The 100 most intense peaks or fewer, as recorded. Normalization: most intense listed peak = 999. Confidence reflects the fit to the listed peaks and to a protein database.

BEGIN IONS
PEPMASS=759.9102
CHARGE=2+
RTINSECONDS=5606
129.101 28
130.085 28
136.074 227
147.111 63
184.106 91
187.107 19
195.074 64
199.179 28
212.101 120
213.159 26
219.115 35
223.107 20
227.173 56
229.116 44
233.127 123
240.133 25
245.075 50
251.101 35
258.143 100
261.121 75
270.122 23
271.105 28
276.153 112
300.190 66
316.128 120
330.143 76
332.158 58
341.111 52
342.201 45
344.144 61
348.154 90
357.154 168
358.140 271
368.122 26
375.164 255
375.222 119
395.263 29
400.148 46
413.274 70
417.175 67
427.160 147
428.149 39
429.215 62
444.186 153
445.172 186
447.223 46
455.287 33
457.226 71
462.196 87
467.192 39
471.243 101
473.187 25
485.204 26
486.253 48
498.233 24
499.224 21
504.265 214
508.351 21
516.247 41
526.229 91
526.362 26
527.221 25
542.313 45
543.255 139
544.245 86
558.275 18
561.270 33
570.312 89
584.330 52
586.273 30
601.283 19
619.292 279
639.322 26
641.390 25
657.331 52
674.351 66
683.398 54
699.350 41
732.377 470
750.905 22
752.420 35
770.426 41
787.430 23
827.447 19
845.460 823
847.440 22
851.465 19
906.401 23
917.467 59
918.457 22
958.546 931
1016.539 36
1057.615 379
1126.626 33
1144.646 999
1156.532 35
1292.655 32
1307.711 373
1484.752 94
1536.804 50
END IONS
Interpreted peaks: y1+ +K 147.111; y2+ +E 276.153; y3+ +V 375.222; y4+ +E 504.265; y5+ +D 619.292; y6+ +L 732.377; y7+ +L 845.460; y8+ +I 958.546; y9+ +V 1057.615; y10+ +S 1144.646; y11+ +Y 1307.711; b2+ +NP 212.101; b3+ +Y 375.164; b4+ +S 462.196; b5+ +V 561.270; b6+ +I 674.351; b7+ +L 787.430; y1-H2O+ 129.101; y1-NH3+ 130.085; y2-H2O+ 258.143; y4-H2O+ 486.253; y5-H2O+ 601.283; y7-H2O+ 827.447; y10-H2O+ 1126.626; b2-NH3+ 195.074; b3-H2O+ 357.154; b3-NH3+ 358.140; b4-H2O+ 444.186; b4-NH3+ 445.172; b5-H2O+ 543.255; b5-NH3+ 544.245; b6-NH3+ 657.331; a2+ 184.106; precursor-H2O++ 750.905; internal-SV 187.107; internal-IL-CO 199.179; internal-VI 213.159; internal-YS-CO 223.107; internal-IL 227.173; internal-LD 229.116; internal-PY-CO 233.127; internal-DE 245.075; internal-YS 251.101; internal-PY 261.121; internal-SVI 300.190; internal-PYS-H2O 330.143; internal-LLD 342.201; internal-DEV 344.144; internal-PYS 348.154; internal-SVIL 413.274; internal-PYSV 447.223; internal-ILLD 455.287; internal-LDEV 457.226; internal-LLDE 471.243; internal-DEVE 473.187; Y immonium 136.074
Assignment: NPYSVILLDEVEK
Confidence in the match: very high
PTMs: none
Chemical formula: C69H111N15O23
Monoisotopic mass: 1517.7977 Da
Precursor mass error: +5.3 ppm
Cleavages seen: 11 of 12
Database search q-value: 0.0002
Measured neutral mass: 1517.806 Da
Order taken from the database: N1-P2

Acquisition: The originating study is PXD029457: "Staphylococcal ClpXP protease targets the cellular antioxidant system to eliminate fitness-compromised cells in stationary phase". Source species: Staphylococcus aureus. Digestion of the proteins employed trypsin. Measurements were performed with Orbitrap Fusion Lumos as the instrument.